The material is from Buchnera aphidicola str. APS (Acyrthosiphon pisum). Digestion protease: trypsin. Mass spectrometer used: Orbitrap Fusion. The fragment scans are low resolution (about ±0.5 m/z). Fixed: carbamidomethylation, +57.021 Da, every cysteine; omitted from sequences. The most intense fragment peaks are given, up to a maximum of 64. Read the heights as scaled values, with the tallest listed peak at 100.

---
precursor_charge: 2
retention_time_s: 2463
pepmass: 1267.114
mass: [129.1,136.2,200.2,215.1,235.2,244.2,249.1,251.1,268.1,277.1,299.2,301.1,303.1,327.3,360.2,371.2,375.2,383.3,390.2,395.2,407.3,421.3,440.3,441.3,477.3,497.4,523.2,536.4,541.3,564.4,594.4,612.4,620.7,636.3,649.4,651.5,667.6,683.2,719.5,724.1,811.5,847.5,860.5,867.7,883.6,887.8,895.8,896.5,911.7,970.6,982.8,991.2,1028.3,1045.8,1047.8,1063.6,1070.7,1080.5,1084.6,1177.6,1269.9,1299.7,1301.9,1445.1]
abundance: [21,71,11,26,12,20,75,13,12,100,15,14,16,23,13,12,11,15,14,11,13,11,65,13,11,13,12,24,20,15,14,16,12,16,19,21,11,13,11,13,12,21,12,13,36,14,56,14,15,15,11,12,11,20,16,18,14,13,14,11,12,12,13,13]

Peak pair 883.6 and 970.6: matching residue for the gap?
Peak-to-peak difference 87.0; matches serine (S), residue mass 87.0.

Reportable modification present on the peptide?
Modifications to report: none.

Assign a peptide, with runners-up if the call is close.
IYYITADSYSSANNSPHLELFK
Confidence in the match: 0.99

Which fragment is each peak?
y1-H2O 129.1; imm. Y 136.2; a2 249.1; b2 277.1; y3-NH3 390.2; y3 407.3; b3 440.3; b3 13C 441.3; y4 536.4; b5-H2O 636.3; y5 649.4; y15++ 847.5; y7 883.6; y8 970.6; y19++ 1047.8; y9 1084.6; b10 1177.6

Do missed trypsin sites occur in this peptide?
No missed sites.

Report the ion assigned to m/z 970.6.
The peak at m/z 970.6 belongs to y8, i.e. the last 8 residues (SPHLELFK), charge 1+.

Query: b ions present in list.
b2, b3 and b10.